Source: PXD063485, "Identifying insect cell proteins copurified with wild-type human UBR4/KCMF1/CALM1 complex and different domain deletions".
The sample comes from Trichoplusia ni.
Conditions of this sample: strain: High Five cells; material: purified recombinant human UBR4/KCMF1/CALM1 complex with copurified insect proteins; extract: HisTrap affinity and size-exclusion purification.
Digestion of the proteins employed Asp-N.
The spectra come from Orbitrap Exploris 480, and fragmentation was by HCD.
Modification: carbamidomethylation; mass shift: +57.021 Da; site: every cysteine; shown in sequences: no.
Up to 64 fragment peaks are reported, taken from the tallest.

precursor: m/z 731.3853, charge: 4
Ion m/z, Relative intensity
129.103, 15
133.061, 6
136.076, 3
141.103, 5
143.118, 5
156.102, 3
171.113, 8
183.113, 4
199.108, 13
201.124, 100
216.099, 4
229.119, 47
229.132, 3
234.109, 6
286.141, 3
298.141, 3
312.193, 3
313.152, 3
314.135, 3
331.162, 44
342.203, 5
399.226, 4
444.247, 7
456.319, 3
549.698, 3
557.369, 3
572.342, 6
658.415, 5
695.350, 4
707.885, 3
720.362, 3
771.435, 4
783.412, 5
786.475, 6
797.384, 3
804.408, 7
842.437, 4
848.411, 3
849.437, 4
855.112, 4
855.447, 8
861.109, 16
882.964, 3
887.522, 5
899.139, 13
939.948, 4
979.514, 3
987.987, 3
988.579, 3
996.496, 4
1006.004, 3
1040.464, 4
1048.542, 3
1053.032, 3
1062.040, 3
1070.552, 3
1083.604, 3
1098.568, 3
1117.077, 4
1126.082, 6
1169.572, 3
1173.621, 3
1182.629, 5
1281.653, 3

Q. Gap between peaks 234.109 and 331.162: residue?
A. Gap: 97.053 | Match: proline (P) | Residue mass: 97.053

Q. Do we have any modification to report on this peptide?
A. No modification to report.

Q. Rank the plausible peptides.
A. DLLGLSQTHATEDKPAEQTTTIKLPTN 99%

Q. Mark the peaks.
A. 201.12 a2, 229.12 b2, 331.16 y3, 861.11 y24^3+, 199.11 internal PT, 171.11 internal LG, 804.41 y22^3+, 444.25 y4, 786.48 y7, 234.11 y2, 133.06 y1, 572.34 y5, 887.52 y8, 342.20 b3, 143.12 internal LG-28, 399.23 b4, 771.44 y14^2+, 216.10 y2-18, 298.14 internal PAE, 313.15 y3-18, 312.19 internal LPT, 979.51 y18^2+, 1098.57 y20^2+, 988.58 y9, 456.32 internal TIKL, 314.14 y3-17

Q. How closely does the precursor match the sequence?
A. Referenced to the computed m/z of 731.3818, the error is +4.8 ppm.

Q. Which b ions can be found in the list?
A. b2, b3 and b4.